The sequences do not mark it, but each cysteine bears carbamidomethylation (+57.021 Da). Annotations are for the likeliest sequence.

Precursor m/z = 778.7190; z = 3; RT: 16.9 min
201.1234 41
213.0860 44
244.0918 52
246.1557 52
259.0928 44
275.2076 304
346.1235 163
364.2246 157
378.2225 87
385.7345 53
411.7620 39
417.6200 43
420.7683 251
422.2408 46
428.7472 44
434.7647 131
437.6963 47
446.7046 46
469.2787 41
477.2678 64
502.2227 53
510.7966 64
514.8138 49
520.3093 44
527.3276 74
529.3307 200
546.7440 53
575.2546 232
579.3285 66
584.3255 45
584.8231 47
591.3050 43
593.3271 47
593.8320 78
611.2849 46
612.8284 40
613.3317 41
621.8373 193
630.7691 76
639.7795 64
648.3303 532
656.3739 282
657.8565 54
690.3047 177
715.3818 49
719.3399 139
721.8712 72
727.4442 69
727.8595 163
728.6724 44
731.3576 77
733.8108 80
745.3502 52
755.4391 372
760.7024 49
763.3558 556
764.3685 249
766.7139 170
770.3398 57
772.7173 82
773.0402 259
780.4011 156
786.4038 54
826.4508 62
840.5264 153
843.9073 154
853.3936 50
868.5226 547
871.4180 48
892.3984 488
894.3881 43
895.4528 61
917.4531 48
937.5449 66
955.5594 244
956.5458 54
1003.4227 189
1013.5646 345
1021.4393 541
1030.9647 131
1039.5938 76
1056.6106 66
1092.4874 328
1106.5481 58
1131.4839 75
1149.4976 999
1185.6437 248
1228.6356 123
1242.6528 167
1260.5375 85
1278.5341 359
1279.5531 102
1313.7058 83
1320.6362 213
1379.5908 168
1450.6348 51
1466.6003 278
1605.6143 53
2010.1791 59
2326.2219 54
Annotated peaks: 275.2076 y2 +KK, 477.2678 y4 +SD, 591.3050 y5 +N, 648.3303 y6 +G, 763.3558 y7 +N[+0.9840], 892.3984 y8 +E, 446.7046 y8++, 1021.4393 y9 +E, 1092.4874 y10 +A, 546.7440 y10++, 1149.4976 y11 +G, 575.2546 y11++, 1278.5341 y12 +E, 639.7795 y12++, 1379.5908 y13 +T, 690.3047 y13++, 1466.6003 y14 +S, 733.8108 y14++, 527.3276 b4, 656.3739 b5 +E, 755.4391 b6 +V, 378.2225 b6++, 868.5226 b7 +L, 434.7647 b7++, 955.5594 b8 +S, 1056.6106 b9 +T, 1185.6437 b10 +E, 593.3271 b10++, 1242.6528 b11 +G, 621.8373 b11++, 1313.7058 b12 +A, 721.8712 b13++ +E, 786.4038 b14++ +E, 843.9073 b15++ +N[+0.9840], 745.3502 y7-H2O, 437.6963 y8-H2O++, 1003.4227 y9-H2O, 502.2227 y9-H2O++, 1131.4839 y11-H2O, 1260.5375 y12-H2O, 630.7691 y12-H2O++, 937.5449 b8-H2O, 469.2787 b8-H2O++, 1039.5938 b9-NH3, 584.3255 b10-H2O++, 584.8231 b10-NH3++, 612.8284 b11-H2O++, 613.3317 b11-NH3++, 727.4442 a6, 840.5264 a7, 772.7173 precursor-H2O+++, 773.0402 precursor-NH3+++, 201.1234 internal-LS, 259.0928 internal-EE
ID: RKLEEVLSTEGAEEN[+0.9840]GNSDKK (0.99)
Modified residues: deamidation on N15 | Chemical formula: C95H160N28O40 | Error: +0.2 ppm | Share of listed intensity explained: 70% | Bond coverage: 15 of 20 | Protein match: Protein phosphatase 1G (PPM1G, O15355) | Organism: Homo sapiens | Neutral mass: 2333.135 Da | Order not shown by the fragments: R1-E4, S18-D19

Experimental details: The sample derives from Homo sapiens. Experimental condition: run type: fraction series; strain: MHCC97H; material: cells; health: hepatocellular carcinoma; method: Q Exactive, data-dependent LC-MS/MS; fraction: fraction 20. For these spectra the fragmentation method was HCD.